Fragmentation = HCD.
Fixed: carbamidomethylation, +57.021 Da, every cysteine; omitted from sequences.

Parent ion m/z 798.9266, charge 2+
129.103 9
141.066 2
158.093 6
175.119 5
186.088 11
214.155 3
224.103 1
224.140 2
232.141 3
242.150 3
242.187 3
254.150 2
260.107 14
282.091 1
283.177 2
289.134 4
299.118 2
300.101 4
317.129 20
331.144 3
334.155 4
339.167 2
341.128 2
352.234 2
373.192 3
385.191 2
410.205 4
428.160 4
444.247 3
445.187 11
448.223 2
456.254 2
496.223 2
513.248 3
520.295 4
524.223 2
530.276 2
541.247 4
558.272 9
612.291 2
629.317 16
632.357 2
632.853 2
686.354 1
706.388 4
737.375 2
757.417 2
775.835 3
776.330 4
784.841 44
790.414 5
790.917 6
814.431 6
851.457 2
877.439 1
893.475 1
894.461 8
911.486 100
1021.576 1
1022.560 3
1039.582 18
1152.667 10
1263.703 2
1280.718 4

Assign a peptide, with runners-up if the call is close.
NAMQLKPGKPNGWR 99%

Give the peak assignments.
911.486 is y8, 317.129 is b3, 1039.582 is y9, 629.317 is y5, 260.107 is MQ internal, 445.187 is b4, 186.088 is b2, 1152.667 is y10, 558.272 is b5, 894.461 is y8-NH3, 158.093 is a2, 790.917 is p-NH3^2 13C, 814.431 is y7, 175.119 is y1, 790.414 is p-NH3^2, 541.247 is b5-NH3, 520.295 is y9^2, 428.160 is b4-NH3, 300.101 is b3-NH3, 289.134 is a3, 1280.718 is y11, 706.388 is y12^2, 331.144 is AMQ internal, 242.187 is LK internal, 242.150 is QL internal, 373.192 is MQL internal, 214.155 is QL-CO internal, 1022.560 is y9-NH3, 299.118 is b3-H2O, 283.177 is KPG internal, 612.291 is y5-NH3, 757.417 is y6, 632.853 is y11-NH3^2 13C, 1263.703 is y11-NH3, 632.357 is y11-NH3^2, 530.276 is a5

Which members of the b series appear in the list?
b2, b3, b4 and b5.

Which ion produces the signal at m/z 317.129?
The signal at m/z 317.129 corresponds to b3, namely the first 3 residues (NAM), charge 1+.

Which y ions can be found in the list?
y1, y5, y6, y7, y8, y9, y10, y11 and y12.